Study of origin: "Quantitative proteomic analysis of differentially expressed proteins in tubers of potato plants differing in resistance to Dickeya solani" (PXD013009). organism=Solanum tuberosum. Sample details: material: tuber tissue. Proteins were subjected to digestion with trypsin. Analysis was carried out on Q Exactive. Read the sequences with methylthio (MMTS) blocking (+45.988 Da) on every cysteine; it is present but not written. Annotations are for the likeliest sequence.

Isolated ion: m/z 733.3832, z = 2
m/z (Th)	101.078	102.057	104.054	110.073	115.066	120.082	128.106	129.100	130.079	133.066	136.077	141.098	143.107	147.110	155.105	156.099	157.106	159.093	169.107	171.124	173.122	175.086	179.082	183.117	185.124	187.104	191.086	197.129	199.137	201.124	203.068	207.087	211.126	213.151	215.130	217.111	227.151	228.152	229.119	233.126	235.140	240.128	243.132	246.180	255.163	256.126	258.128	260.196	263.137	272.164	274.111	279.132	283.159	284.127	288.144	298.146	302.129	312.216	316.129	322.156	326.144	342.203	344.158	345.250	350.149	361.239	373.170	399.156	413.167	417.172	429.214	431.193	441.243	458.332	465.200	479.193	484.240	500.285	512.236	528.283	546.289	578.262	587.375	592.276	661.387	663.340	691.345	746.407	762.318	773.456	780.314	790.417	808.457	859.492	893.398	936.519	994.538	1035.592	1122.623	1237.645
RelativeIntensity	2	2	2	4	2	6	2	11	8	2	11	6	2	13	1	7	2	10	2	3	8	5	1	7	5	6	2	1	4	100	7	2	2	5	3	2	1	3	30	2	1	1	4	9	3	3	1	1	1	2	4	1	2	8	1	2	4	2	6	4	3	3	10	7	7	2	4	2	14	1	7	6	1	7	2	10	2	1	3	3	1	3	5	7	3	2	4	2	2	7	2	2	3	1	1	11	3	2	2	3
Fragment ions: 102.057 imm E, 136.077 imm Y, 147.110 y1, 159.093 imm W, 201.124 a2, 203.068 internal DS, 229.119 b2, 243.132 internal EL, 246.180 y2, 263.137 internal VY, 316.129 internal WE, 322.156 internal YW-28, 342.203 internal ELV, 345.250 y3, 350.149 internal YW, 413.167 b4-18, 429.214 internal WEL, 458.332 y4, 465.200 internal DSVY, 479.193 internal YWE, 512.236 b5-18, 528.283 internal WELV, 578.262 internal VYWE, 587.375 y5, 592.276 internal YWEL, 773.456 y6, 936.519 y7, 1035.592 y8, 1122.623 y9, 1237.645 y10
Suggested sequence: DIDSVYWELVVK (confidence 99%)
Modifications: none | Elemental formula: C69H104N14O21 | Precursor mass error: +1.2 ppm | Share of listed intensity explained: 58% | Residues the ladder does not order: D1-I2